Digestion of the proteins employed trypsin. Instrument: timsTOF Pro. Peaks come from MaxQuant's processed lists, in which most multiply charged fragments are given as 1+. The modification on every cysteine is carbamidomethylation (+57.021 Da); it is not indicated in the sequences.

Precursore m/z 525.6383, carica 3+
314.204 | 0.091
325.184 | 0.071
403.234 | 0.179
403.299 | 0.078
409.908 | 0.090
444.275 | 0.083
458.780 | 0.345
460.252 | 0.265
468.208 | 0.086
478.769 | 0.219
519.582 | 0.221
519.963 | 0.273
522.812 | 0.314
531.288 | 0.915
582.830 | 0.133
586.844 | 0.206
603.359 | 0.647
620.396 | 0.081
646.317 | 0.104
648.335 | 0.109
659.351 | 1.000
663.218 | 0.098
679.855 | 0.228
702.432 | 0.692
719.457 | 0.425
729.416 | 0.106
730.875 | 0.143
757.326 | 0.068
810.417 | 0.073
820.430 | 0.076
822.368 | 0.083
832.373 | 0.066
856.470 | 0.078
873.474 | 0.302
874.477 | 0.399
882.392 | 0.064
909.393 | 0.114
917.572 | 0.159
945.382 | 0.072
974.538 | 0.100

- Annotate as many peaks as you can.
  y3 +LDR 403.23 | y4 +G 460.25 | y5 +A 531.29 | y6 +Q 659.35 | y7 +K[+86.0368] 873.47 | b5 603.36 | b6 +V 702.43 | b7^2 +K[+86.0368] 458.78 | b8^2 +Q 522.81 | b10^2 +AG 586.84 | parent-NH3^3 519.96

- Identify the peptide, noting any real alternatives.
  RYIGIVK[+86.0368]QAGLDR
Reliability: fairly confident

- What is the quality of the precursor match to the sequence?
  By calculation the m/z is 525.6386, which means an error of -0.6 ppm.

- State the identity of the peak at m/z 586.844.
  m/z 586.844 is labelled b10^2, which refers to the first 10 residues (RYIGIVKQAG), charge 2+.